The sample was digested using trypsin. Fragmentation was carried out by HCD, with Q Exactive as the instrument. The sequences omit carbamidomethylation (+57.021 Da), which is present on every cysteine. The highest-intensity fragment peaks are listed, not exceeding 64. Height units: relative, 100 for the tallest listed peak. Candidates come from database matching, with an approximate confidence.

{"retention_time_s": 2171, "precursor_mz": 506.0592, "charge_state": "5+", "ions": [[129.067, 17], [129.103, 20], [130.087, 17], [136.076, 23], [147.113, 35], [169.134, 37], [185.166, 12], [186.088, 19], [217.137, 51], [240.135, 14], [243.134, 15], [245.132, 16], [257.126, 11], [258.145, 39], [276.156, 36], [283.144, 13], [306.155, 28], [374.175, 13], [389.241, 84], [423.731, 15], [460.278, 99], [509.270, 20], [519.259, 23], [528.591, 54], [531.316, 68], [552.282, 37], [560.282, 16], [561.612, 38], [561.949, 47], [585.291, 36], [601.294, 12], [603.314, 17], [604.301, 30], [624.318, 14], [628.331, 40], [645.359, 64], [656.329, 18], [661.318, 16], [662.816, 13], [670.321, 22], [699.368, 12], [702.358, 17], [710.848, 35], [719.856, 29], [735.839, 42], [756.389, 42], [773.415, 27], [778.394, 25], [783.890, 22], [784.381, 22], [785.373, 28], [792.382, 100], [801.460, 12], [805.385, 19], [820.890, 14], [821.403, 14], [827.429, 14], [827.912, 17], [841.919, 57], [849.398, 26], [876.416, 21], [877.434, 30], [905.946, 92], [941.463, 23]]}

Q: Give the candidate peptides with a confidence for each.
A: {"IMELHHDKHHAAYVAGANAALEK": "near certain"}

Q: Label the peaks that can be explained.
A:
129.07	int. AG
129.10	y1-H2O
130.09	y1-NH3
136.08	Y immonium
147.11	y1
186.09	int. AN
217.14	a2
243.13	int. EL
245.13	b2
257.13	int. ANA
258.15	y2-H2O
276.16	y2
374.18	b3
389.24	y3
460.28	y4
528.59	b13^3+
531.32	y5
561.61	b14^3+
561.95	b14^3+ isotope
585.29	b15^3+
604.30	b16^3+
624.32	b5
628.33	y6-NH3
645.36	y6
699.37	y7-NH3
710.85	b12^2+
756.39	y8-NH3
773.42	y8
792.38	b13^2+
827.43	y9-NH3
841.92	b14^2+
877.43	b15^2+
905.95	b16^2+
941.46	b17^2+

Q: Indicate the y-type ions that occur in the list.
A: y1, y2, y3, y4, y5, y6 and y8.

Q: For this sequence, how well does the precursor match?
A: The calculated m/z equals 506.0592; accordingly, the error equals -0.1 ppm.

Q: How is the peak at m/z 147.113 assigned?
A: The annotation at m/z 147.113 is y1, which stands for the last residue (K), charge 1+.

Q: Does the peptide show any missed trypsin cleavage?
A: The number of missed sites is 1: after K8.